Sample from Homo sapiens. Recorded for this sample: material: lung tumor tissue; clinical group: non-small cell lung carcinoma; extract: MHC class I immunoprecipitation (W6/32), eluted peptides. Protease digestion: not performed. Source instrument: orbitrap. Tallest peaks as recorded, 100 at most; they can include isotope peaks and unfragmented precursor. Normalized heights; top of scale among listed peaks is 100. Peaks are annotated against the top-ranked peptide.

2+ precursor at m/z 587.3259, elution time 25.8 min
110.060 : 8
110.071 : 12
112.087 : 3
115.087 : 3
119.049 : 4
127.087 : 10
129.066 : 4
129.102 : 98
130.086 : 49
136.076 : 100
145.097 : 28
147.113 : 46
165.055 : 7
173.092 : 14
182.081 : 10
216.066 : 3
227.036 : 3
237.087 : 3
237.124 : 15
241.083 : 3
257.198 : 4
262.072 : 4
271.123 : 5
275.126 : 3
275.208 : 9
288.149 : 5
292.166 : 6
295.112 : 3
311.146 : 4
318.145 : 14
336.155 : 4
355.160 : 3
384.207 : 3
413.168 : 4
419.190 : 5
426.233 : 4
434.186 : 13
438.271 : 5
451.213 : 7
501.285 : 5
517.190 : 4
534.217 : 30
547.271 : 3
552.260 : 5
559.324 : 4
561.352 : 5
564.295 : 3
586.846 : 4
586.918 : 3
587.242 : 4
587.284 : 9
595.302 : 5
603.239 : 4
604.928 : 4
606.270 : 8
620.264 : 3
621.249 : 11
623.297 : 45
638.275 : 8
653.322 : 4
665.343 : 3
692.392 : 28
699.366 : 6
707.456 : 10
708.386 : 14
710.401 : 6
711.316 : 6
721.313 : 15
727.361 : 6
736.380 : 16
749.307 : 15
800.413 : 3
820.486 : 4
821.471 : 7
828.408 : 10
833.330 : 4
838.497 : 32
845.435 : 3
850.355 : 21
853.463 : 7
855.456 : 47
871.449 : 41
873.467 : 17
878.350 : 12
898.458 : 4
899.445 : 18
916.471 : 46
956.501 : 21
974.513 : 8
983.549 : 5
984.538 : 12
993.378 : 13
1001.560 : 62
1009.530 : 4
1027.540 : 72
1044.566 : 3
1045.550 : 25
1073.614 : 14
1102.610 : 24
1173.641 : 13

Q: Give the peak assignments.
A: y1 at 147.113; y2 at 275.208; y3 at 438.271; y5 at 707.456; y6 at 838.497; y7 at 1001.560; y7 2+ at 501.285; y8 at 1102.610; b2 at 173.092; b3 at 336.155; b5 at 623.297; b6 at 736.380; b7 at 899.445; b8 at 1027.540; y1-H2O at 129.102; y1-NH3 at 130.086; y2-H2O at 257.198; y6-NH3 at 821.471; y7-NH3 at 984.538; b3-H2O at 318.145; b5-NH3 at 606.270; b8-H2O at 1009.530; a2 at 145.097; a5 at 595.302; a6 at 708.386; a7 at 871.449; precursor at 1173.641; int YK at 292.166; int YM at 295.112; int YMR at 451.213; int TYMR at 552.260; int RIYK at 561.352; int YMRI at 564.295; immonium R-NH3 at 112.087; immonium Y at 136.076

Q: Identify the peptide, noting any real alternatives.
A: ATYMRIYKK
Est. probability: 99%
Likely interfering peptide: RMMDSQENY, 2+, precursor 587.24. Ions: y1 at 182.081; b2 at 288.149; b3 at 419.190; b4 at 534.217; b5 at 621.249; b6 at 749.307; b7 at 878.350